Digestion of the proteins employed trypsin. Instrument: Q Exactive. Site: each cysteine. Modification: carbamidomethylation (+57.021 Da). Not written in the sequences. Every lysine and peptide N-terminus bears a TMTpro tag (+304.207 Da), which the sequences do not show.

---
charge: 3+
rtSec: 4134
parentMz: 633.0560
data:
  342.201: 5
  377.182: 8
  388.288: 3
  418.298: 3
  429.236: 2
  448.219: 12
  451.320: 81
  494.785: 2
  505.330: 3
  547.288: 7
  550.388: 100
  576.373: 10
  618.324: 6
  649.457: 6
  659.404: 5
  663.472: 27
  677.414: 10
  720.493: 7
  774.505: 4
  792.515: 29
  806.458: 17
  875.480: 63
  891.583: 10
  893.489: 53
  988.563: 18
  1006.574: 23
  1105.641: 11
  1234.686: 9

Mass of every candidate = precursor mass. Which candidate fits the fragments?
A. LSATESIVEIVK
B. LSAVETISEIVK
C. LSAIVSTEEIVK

Selected: A, LSATESIVEIVK. The matched b and y ions number 14 for A, 9 for B and 9 for C.

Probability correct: 99%
Peak labels: 342.201 IVE internal | 418.298 b1 | 429.236 ESIV internal | 451.320 y1 | 505.330 b2 | 550.388 y2 | 576.373 b3 | 659.404 b4-H2O | 663.472 y3 | 677.414 b4 | 774.505 y4-H2O | 792.515 y4 | 806.458 b5 | 875.480 b6-H2O | 891.583 y5 | 893.489 b6 | 988.563 b7-H2O | 1006.574 b7 | 1105.641 b8 | 1234.686 b9